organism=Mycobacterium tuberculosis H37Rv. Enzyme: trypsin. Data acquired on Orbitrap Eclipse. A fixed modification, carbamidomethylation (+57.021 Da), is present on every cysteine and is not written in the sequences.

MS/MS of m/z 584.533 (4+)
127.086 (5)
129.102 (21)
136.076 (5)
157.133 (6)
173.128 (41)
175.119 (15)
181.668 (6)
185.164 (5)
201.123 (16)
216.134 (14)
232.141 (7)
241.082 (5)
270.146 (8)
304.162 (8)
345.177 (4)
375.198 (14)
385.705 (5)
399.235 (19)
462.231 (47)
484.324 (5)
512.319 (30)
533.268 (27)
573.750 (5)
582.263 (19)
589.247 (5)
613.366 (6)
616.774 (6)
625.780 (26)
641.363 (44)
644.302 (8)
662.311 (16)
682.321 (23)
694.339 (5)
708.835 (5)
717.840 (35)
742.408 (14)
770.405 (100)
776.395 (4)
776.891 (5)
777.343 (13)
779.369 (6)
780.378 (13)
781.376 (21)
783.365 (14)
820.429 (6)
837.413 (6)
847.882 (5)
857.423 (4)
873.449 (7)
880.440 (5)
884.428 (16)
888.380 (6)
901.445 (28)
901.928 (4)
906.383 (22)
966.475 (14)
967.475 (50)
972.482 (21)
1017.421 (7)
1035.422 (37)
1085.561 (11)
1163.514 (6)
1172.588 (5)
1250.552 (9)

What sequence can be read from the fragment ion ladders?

A precursor at m/z 584.533 with charge 4+ means a neutral mass of 2334.103 Da.

y-ion series, C-terminus onward, starting at 19.018 (water plus a proton):
y1 175.119: +156.101 = R
y2 304.162: +129.043 = E
y3 375.198: +71.036 = A
y4 462.231: +87.033 = S
y5 533.268: +71.037 = A
y6 662.311: +129.043 = E
y7 777.343: +115.032 = D
y8 906.383: +129.040 = E
y9 1035.422: +129.039 = E
y10 1163.514: +128.092 = K
y11 1250.552: +87.038 = S
Step from the last y ion to MH+: 1084.56 = a gap of unknown composition

The b ions, taken from the N-terminus, build up from a proton (1.007):
b? 399.235: +398.228 = a gap of unknown composition
b? 512.319: +113.084 = L/I
b? 641.363: +129.044 = E
b? 770.405: +129.042 = E
b? 901.445: +131.040 = M
b? 972.482: +71.037 = A
b? 1085.561: +113.079 = L/I
b? 1172.588: +87.027 = S

These singly charged ions give only part of the sequence: <gap 398.228>LEEMALSKEEDEASAER. L = Leu or Ile.

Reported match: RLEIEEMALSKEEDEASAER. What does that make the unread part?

The gap of 398.228 is RLE, calculated 398.228.
The whole peptide comes to 2334.101 Da, against 2334.103 measured.

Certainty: very strong
Fragment assignments: 127.09 is b2-NH3 2+ | 173.13 is LS-CO internal | 175.12 is y1 | 201.12 is LS internal | 216.13 is SK internal | 304.16 is y2 | 345.18 is SKE internal | 375.20 is y3 | 385.71 is b6 2+ | 399.24 is b3 | 462.23 is y4 | 484.32 is a4 | 512.32 is b4 | 533.27 is y5 | 573.75 is y10-NH3 2+ | 582.26 is y10 2+ | 613.37 is a5 | 616.77 is y11-H2O 2+ | 625.78 is y11 2+ | 641.36 is b5 | 644.30 is y6-H2O | 662.31 is y6 | 682.32 is y12 2+ | 708.84 is y13-H2O 2+ | 717.84 is y13 2+ | 742.41 is a6 | 770.41 is b6 | 777.34 is y7 | 783.37 is y14 2+ | 837.41 is b14 2+ | 847.88 is y15 2+ | 873.45 is a7 | 901.45 is b7 | 901.93 is b15 2+ | 906.38 is y8 | 972.48 is b8 | 1017.42 is y9-H2O | 1035.42 is y9 | 1085.56 is b9 | 1163.51 is y10 | 1172.59 is b10 | 1250.55 is y11